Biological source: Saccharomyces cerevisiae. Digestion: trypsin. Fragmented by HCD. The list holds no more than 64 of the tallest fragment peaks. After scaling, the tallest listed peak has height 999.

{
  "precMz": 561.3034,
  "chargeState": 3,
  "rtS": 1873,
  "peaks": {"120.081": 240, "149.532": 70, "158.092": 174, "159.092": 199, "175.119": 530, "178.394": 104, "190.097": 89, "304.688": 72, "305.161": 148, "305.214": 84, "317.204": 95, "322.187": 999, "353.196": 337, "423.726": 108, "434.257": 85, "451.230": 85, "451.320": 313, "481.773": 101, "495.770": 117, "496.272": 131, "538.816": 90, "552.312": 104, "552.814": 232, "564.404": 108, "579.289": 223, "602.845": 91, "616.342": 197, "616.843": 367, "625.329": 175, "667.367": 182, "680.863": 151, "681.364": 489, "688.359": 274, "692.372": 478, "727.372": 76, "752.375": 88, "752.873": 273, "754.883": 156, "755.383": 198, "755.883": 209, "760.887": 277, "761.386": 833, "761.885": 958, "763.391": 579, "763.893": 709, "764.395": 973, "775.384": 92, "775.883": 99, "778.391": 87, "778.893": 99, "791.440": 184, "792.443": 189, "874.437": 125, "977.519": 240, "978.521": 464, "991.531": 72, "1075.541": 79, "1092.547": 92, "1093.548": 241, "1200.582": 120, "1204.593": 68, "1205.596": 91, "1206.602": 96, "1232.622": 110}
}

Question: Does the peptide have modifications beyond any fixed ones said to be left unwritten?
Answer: Reportable modification: yes; a TMTpro tag on the N-terminus.

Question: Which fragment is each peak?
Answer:
175.119	y1 +R
322.187	y2 +F
451.230	y3 +E
579.289	y4 +Q
692.372	y5 +L
791.440	y6 +V
977.519	y7 +W
1092.547	y8 +D
434.257	b1 +[TMTpro]-E
353.196	b3(2+) +RD
495.770	b5(2+) +WV
552.312	b6(2+) +L
616.342	b7(2+) +Q
680.863	b8(2+) +E
158.092	y1-NH3
305.161	y2-NH3
688.359	b3-NH3
874.437	b4-NH3
120.081	F immonium
159.092	W immonium
305.214	whole tag
496.272	b5(2+) iso1
792.443	y6 iso1

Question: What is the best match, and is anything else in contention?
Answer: [TMTpro]-ERDWVLQEFR (prob. 0.99)

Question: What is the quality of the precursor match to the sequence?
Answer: The calculated value is m/z 561.3042, and the resulting error is -1.5 ppm.

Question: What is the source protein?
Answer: ATP-dependent RNA helicase DBP2 (DBP2, P24783), residues 398 to 407.